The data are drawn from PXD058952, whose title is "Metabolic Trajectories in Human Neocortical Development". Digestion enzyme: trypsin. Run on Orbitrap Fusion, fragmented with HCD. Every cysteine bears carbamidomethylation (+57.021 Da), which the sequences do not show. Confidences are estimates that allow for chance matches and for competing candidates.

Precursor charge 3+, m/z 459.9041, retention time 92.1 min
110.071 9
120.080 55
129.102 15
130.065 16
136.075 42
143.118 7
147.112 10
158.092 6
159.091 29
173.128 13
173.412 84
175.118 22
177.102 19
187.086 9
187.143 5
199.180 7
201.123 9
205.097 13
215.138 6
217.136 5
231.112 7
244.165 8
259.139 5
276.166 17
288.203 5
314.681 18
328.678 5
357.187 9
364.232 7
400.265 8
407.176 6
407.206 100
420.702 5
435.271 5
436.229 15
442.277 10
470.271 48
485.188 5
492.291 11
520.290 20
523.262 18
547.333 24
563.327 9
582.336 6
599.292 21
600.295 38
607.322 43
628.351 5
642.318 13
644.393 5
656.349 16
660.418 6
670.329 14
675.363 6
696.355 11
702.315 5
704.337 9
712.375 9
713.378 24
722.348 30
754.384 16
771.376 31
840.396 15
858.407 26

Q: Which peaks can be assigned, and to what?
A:
m/z 175.118: y1 +R
m/z 276.166: y2 +T
m/z 407.206: y3 +M
m/z 520.290: y4 +I
m/z 607.322: y5 +S
m/z 722.348: y6 +D
m/z 357.187: b3 +ARE
m/z 470.271: b4 +L
m/z 656.349: b5 +W
m/z 328.678: b5^2+
m/z 771.376: b6 +D
m/z 858.407: b7 +S
m/z 158.092: y1-17
m/z 259.139: y2-17
m/z 704.337: y6-18
m/z 840.396: b7-18
m/z 420.702: b7-18^2+
m/z 442.277: a4
m/z 628.351: a5
m/z 159.091: immonium W

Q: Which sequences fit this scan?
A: ARELWDSIMTR, 0.99